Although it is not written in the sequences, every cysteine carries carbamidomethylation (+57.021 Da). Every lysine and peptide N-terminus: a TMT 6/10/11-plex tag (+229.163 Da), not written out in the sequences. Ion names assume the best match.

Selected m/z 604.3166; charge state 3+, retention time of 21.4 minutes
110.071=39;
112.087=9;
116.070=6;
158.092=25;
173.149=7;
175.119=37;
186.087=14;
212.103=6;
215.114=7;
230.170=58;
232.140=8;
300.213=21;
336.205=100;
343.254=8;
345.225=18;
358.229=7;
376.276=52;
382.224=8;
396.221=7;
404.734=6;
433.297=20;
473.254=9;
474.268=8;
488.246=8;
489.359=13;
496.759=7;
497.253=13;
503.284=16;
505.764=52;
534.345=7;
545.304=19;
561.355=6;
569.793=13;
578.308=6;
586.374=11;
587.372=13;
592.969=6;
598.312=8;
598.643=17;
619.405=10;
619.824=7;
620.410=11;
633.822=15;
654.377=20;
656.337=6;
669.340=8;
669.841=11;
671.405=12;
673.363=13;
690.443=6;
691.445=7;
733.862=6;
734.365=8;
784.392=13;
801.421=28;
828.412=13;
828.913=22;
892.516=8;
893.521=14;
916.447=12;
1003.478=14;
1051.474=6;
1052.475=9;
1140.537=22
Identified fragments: 175.119: y1, 232.140: y2, 345.225: y3, 474.268: y4, 545.304: y5, 673.363: y6, 801.421: y7, 916.447: y8, 1003.478: y9, 1140.537: y10, 343.254: b1, 671.405: b4, 336.205: b4²⁺, 404.734: b5²⁺, 505.764: b7²⁺, 569.793: b8²⁺, 633.822: b9²⁺, 669.340: b10²⁺, 733.862: b11²⁺, 158.092: y1-NH3, 215.114: y2-NH3, 656.337: y6-NH3, 784.392: y7-NH3, 654.377: b4-NH3, 396.221: b5-NH3²⁺, 496.759: b7-H2O²⁺, 497.253: b7-NH3²⁺, 598.312: precursor-H2O³⁺, 598.643: precursor-NH3³⁺, 110.071: immonium H, 112.087: immonium R-NH3, 230.170: tag ion, 669.841: b10²⁺ M+1, 734.365: b11²⁺ M+1
Proposed sequence: LRGDHSDQQAELGR
Confidence in the match: 0.99
PTMs: only the fixed ones; Mass error: -0.3 ppm; Backbone bonds with an ion: 11 of 13; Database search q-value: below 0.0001; From protein: Peroxisomal acyl-coenzyme A oxidase 3 (Acox3, Q9EPL9); Neutral mass: 1809.928 Da

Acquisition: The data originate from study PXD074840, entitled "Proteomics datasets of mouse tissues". The sample was taken from Mus musculus. The sample: strain: C57BL/6N; sex: male and female mixed in TMT set. Protease for the digest: trypsin. Mass spectrometer: Orbitrap Exploris 240. Fragmentation method: HCD.